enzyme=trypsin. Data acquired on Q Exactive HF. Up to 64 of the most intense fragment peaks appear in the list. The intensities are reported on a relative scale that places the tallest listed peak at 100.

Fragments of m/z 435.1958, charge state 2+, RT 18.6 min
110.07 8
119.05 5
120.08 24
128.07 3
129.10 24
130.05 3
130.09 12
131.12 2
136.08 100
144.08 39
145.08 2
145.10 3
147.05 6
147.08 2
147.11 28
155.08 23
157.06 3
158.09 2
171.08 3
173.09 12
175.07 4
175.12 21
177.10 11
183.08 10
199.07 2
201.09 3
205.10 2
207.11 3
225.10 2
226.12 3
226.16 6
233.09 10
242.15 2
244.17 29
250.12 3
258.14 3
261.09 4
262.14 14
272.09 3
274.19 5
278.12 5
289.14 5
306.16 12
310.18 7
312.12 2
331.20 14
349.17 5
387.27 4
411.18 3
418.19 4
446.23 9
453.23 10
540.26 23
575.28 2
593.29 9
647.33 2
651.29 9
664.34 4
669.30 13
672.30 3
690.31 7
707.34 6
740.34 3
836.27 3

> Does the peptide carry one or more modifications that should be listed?
Nope.

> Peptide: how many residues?
7 residues.

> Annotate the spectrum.
y1 +R: 175.12
y2 +M: 306.16
y3 +F: 453.23
y4 +S: 540.26
y5 +E: 669.30
y6 +A: 740.34
b2 +EA: 201.09
y1-NH3: 158.09
y2-NH3: 289.14
y5-H2O: 651.29
b2-H2O: 183.08
b3-H2O: 312.12
a2: 173.09
immonium F: 120.08

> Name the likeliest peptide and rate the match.
EAESFMR
Match probability: 99%

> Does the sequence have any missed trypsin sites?
The peptide contains none.